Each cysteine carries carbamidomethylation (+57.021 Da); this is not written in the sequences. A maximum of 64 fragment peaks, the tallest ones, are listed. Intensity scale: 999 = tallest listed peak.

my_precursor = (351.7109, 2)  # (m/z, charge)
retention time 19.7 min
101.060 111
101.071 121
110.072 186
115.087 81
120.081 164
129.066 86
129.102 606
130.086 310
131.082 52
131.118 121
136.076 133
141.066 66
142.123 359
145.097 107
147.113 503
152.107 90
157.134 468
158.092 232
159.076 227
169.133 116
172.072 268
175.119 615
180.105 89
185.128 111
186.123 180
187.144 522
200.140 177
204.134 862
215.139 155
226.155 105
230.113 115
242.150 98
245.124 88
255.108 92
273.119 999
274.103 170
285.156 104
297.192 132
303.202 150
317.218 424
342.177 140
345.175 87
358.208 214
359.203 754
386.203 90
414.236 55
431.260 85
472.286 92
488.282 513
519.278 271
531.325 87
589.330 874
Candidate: ITGNIGK, 99%
Error: +0.1 ppm
Protein match: Protein RecA (recA, Q31RD9)
Organism: Synechococcus elongatus
Stretches of unproven order: none
Peak annotations:
- y1-H2O, 129.102
- y1-NH3, 130.086
- y1, 147.113
- y2-H2O, 186.123
- a2, 187.144
- y2, 204.134
- b2, 215.139
- internal-TGN-H2O, 255.108
- internal-TGN, 273.119
- internal-GNI, 285.156
- y3, 317.218
- internal-GNIG, 342.177
- a4, 358.208
- b4, 386.203
- y4-NH3, 414.236
- y4, 431.260
- y5, 488.282
- y6, 589.330

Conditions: The sample derives from Synechococcus elongatus PCC 7942 = FACHB-805. Conditions of this sample: strain: PCC 7942; material: isolated thylakoid membranes; genotype: wild type; medium: BG11; treatment: growth light (40 µmol photons m-2 s-1); time: 14 days. The digesting enzyme was trypsin. The data come from Q Exactive.